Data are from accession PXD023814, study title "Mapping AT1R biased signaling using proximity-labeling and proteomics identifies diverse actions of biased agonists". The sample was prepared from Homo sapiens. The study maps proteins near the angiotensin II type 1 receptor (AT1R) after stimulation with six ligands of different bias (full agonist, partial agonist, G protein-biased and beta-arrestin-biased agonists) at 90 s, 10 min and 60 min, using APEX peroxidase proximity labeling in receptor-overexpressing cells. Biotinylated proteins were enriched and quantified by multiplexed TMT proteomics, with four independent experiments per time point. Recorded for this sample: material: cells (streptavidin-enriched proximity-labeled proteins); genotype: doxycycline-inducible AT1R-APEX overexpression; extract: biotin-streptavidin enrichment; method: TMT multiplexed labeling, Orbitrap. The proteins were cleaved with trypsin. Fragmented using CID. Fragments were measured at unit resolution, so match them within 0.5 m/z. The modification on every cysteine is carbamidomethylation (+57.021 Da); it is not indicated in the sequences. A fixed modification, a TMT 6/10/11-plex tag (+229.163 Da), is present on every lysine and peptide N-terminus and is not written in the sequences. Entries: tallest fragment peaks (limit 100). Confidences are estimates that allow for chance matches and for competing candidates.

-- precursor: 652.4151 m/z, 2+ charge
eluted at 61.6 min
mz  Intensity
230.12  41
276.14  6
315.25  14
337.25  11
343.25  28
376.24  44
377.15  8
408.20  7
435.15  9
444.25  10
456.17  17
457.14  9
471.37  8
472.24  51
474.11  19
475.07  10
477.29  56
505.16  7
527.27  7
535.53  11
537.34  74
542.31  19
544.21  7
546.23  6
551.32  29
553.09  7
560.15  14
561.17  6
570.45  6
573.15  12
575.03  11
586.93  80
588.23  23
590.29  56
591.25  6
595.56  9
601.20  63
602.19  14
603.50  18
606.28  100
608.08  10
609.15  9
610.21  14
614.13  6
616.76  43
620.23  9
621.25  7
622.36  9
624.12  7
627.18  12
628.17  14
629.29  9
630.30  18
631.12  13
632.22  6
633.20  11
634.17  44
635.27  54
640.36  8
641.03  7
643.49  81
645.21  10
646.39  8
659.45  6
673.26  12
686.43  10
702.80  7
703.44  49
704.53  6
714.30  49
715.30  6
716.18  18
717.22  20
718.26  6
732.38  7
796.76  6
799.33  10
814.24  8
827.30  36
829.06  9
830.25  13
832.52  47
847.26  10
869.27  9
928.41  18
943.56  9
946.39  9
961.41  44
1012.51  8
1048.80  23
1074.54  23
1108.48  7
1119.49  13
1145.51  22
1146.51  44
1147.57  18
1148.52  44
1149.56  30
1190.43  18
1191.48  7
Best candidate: LEELLTK
Match confidence: long shot
Close rivals: LEELITK - long shot; IEELITK - long shot
Observed mass: 1302.816 Da
Fragment matches under the best match: 315.25 (a(1)); 343.25 (b(1)); 376.24 (y(1)); 377.15 (y(1) M+1); 444.25 (a(2)); 472.24 (b(2)); 477.29 (y(2)); 573.15 (a(3)); 590.29 (y(3)); 591.25 (y(3) M+1); 601.20 (b(3)); 602.19 (b(3) M+1); 643.49 (p-H2O^2+); 686.43 (y(4)-NH3 or a(4)); 703.44 (y(4)); 704.53 (y(4) M+1); 714.30 (b(4)); 715.30 (b(4) M+1); 827.30 (b(5)); 832.52 (y(5)); 928.41 (b(6)); 943.56 (y(6)-H2O); 961.41 (y(6))